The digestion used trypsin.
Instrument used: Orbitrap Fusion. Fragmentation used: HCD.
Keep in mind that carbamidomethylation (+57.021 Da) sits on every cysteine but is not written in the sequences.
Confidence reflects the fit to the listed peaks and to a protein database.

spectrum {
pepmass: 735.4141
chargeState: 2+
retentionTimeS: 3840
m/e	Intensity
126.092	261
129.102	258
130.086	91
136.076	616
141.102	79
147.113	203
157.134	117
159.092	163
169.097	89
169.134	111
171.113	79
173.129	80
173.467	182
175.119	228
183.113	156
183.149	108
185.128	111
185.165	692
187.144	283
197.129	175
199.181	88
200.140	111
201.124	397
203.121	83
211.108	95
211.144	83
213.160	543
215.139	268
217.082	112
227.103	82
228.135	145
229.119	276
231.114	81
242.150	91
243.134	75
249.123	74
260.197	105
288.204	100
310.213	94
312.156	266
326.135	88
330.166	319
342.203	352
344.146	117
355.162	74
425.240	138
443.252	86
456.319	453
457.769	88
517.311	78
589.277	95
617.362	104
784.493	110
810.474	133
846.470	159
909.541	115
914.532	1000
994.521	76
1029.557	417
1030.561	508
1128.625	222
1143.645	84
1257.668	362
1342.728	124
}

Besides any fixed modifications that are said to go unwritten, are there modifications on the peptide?
No modifications to list.

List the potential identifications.
IVEVDPTVLSELR
Assignment confidence: confident

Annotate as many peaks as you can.
175.119 y1 | 288.204 y2 | 617.362 y5 | 914.532 y8 | 457.769 y8²⁺ | 1029.557 y9 | 1128.625 y10 | 1257.668 y11 | 213.160 b2 | 342.203 b3 | 185.165 a2 | 312.156 internal VDP | 326.135 internal EVD-H2O | 330.166 internal LSE | 344.146 internal EVD | 443.252 internal LSEL | 1030.561 y9+i

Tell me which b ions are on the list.
b2 and b3.

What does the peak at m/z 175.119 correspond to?
m/z 175.119, ion y1, the last residue (R), charge 1+.